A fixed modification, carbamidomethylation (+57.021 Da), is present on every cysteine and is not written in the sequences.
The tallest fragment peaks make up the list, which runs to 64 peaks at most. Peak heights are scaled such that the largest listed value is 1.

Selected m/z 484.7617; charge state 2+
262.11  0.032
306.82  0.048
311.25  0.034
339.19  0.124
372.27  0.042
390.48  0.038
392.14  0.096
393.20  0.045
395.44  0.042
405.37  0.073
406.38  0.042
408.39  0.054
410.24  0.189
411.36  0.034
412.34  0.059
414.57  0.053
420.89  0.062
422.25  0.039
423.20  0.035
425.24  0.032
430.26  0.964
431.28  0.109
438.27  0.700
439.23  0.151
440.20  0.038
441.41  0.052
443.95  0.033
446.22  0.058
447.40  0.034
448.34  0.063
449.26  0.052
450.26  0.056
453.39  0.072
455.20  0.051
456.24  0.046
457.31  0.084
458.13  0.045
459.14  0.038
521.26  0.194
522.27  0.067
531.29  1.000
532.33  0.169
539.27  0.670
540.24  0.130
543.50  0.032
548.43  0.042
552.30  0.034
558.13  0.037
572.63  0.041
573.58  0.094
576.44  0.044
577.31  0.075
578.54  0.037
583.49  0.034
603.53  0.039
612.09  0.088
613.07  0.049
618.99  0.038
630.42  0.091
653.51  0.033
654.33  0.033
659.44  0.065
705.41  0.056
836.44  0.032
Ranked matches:
1. [Gln->pyro-Glu]-QNLVTPASR: confident, 99%
Mods: cyclisation to pyroglutamate on the N-terminus
Precursor error: +0.2 ppm
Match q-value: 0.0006
From protein: Uncharacterized protein (TCDM_01305, V5BUH4)
Species: Trypanosoma cruzi
Residues the ladder does not order: Q1-L3, P6-A7, S8-R9
Fragment assignments: 262.11 is y2 | 311.25 is a3 | 339.19 is b3 | 410.24 is a4 | 412.34 is y4-H2O | 430.26 is y4 | 431.28 is y4 M+1 | 438.27 is b4 | 439.23 is b4 M+1 | 521.26 is b5-H2O | 531.29 is y5 | 532.33 is y5 M+1 | 539.27 is b5 | 540.24 is b5 M+1 | 630.42 is y6

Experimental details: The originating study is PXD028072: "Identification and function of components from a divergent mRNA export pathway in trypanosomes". The sample was prepared from Trypanosoma cruzi Dm28c. The protease used was trypsin. Instrument used: LTQ Orbitrap XL ETD. MS2 resolution: low (0.5 m/z tolerance).